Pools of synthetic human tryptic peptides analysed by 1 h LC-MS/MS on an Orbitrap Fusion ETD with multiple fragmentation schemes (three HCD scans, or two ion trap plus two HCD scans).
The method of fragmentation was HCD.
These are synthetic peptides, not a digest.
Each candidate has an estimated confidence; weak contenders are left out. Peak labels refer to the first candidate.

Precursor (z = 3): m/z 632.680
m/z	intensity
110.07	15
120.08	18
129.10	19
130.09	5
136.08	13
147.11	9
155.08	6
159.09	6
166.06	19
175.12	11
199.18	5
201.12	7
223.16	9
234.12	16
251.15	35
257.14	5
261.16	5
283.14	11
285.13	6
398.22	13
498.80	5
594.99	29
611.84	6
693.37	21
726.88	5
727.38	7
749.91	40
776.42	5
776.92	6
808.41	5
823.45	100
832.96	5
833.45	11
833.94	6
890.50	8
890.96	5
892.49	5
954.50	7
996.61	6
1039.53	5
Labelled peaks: 175.12 [y1], 611.84 [y10++], 693.37 [y11++], 749.91 [y12++], 823.45 [y13++], 594.99 [y14+++], 251.15 [b2], 398.22 [b3], 808.41 [y6-NH3], 223.16 [a2], 257.14 [int HF-CO], 261.16 [int FL], 285.13 [int HF], 110.07 [immonium H], 120.08 [immonium F], 136.08 [immonium Y]
First choice: IHFLYLNVAPSRYFR
Confidence: 90%
Not ruled out: -
Modifications: none | Formula: C92H134N24O20 | Theoretical neutral mass: 1895.0206 Da | Intensity explained: 64% | Measured neutral mass: 1895.018 Da